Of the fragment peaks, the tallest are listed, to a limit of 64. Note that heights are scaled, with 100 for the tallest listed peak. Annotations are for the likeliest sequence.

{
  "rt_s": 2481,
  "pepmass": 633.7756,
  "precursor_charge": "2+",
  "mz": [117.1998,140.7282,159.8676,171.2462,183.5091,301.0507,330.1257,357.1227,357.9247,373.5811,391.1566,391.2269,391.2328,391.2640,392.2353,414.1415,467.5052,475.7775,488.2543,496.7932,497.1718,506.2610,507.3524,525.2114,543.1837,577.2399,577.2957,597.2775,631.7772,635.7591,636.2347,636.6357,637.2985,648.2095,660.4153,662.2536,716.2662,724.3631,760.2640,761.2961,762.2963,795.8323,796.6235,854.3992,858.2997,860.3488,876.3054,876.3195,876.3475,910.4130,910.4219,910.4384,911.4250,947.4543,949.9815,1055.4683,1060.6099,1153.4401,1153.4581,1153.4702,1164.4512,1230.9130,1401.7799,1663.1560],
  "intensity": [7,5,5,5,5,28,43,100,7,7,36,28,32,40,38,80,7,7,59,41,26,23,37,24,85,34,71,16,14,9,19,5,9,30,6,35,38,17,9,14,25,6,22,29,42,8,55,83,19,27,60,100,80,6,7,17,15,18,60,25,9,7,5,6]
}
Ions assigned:
y3	391.2328
y4	506.2610
y5	577.2957
y6	724.3631
y8	910.4384
y9	1153.4581
y9++	577.2399
b2	357.1227
b3	414.1415
b4	543.1837
b6	761.2961
b7	876.3195
y4-H2O	488.2543
b7-H2O	858.2997
Leading candidate: LY(+79.97)GEFADPFK, 99%
Mods: phosphorylation on Y2
Precursor error: -0.2 ppm
Matched intensity: 44%
Protein match: Nuclear pore complex protein Nup155 (NUP155, O75694)
Species: Homo sapiens
Precursor neutral mass: 1265.537 Da
Order not shown by the fragments: P8-K10

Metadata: The sample derives from Homo sapiens. Recorded for this sample: strain: HEK293T; material: cell lysate; extract: TiO2 phosphopeptide enrichment. Proteolytic enzyme: trypsin.